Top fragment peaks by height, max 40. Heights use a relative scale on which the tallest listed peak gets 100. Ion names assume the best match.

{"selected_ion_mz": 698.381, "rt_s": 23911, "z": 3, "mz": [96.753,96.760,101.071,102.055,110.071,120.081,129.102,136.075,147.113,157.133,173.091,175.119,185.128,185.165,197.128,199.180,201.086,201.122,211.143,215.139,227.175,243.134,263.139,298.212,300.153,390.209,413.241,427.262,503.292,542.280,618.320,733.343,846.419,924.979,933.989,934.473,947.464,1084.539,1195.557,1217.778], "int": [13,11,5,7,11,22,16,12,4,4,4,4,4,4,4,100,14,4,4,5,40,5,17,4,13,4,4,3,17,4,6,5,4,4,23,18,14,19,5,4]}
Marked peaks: 175.119: y(1)+, 390.209: y(3)+, 503.292: y(4)+, 618.320: y(5)+, 733.343: y(6)+, 846.419: y(7)+, 947.464: y(8)+, 1084.539: y(9)+, 933.989: y(16)++, 227.175: b(2)+, 298.212: b(3)+, 1195.557: y(10)-NH3+, 924.979: y(16)-H2O++, 199.180: a(2)+, 157.133: internal IA-CO, 173.091: internal AE-CO, 185.128: internal IA, 197.128: internal TL-H2O, 201.086: internal AE, 201.122: internal LS, 215.139: internal TL, 243.134: internal LE, 300.153: internal AEV, 413.241: internal IAEV, 101.071: imm Q, 102.055: imm E, 110.071: imm H
Possible identities:
1. LIAEVLELQHTLDDLSQR (0.99)
Matched intensity: 71%
Bonds covered: 10 of 17
Order taken from the database: E4-Q9, S16-Q17

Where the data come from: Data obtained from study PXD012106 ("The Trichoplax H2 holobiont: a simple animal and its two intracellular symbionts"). Organism of origin: Trichoplax sp. H2. Protease for the digest: trypsin. Fragmentation: HCD; instrument: Q Exactive.